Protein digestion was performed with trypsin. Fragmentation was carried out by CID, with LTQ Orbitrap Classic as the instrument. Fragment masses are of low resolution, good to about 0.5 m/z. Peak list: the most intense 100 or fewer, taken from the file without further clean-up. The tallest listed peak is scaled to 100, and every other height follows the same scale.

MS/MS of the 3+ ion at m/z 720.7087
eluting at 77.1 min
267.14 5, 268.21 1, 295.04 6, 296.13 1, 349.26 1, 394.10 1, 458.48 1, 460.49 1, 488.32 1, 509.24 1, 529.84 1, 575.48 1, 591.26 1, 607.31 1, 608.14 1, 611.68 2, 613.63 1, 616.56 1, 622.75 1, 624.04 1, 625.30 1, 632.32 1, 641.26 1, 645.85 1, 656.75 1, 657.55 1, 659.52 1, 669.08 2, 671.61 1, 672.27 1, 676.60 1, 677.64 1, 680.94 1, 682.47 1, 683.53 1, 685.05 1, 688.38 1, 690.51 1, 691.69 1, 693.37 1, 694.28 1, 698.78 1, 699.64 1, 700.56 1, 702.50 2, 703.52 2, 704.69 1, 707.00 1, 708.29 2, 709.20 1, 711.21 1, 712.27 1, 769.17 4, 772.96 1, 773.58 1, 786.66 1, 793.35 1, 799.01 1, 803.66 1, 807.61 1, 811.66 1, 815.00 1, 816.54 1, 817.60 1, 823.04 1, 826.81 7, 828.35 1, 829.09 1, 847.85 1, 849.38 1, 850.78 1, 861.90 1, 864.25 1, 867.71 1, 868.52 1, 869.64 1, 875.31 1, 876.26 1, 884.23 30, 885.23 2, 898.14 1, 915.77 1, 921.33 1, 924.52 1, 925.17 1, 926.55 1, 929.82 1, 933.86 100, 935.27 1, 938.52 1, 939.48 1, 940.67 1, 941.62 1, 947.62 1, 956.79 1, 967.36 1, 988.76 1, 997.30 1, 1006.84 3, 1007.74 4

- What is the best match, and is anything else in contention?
  FFVDDSLDYIEKIDSLLK (high, 99%)

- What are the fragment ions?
  769.17 y13(2+), 826.81 y14(2+), 884.23 y15(2+), 933.86 y16(2+), 1006.84 y17(2+), 295.04 b2, 1007.74 b17(2+), 267.14 a2

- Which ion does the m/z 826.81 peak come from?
  The peak at m/z 826.81 comes from y14(2+), that is, the last 14 residues (DSLDYIEKIDSLLK), charge 2+.